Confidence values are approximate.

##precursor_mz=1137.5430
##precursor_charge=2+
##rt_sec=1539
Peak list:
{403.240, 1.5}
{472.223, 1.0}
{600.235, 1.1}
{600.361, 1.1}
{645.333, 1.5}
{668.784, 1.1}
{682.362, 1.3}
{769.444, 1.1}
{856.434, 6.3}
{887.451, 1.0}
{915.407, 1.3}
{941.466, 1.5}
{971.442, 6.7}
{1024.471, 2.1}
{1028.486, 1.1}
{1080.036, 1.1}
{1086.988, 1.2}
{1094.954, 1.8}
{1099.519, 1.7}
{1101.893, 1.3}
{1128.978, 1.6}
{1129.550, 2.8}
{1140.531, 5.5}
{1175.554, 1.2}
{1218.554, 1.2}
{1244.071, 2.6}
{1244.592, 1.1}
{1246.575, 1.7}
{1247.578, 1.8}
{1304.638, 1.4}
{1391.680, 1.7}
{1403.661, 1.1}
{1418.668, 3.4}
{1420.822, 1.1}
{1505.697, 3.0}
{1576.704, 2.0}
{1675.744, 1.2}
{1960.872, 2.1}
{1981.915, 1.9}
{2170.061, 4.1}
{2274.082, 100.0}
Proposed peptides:
* LLSQQQADGSFQDPC[+57.0215]PVLDR (high)
Mods: carbamidomethylation on C15 | Explained intensity: 72% | Bonds covered: 9 of 19 | Specificity: one end was not made by the enzyme | Residues whose order the peaks leave open: D8-G9, Q12-D13, P14-C15, P16-R20
What each peak is: 856.43 is y7, 1099.52 is y9, 1246.58 is y10, 1505.70 is y13, 1576.70 is y14, 1960.87 is y17, 1024.47 is y18++, 941.47 is b9, 1028.49 is b10, 1175.55 is b11, 1418.67 is b13, 1675.74 is b15, 2274.08 is prec, 1247.58 is y10 isotope

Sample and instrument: The sample originates from Homo sapiens. The sample was digested using trypsin. Instrument used: maXis.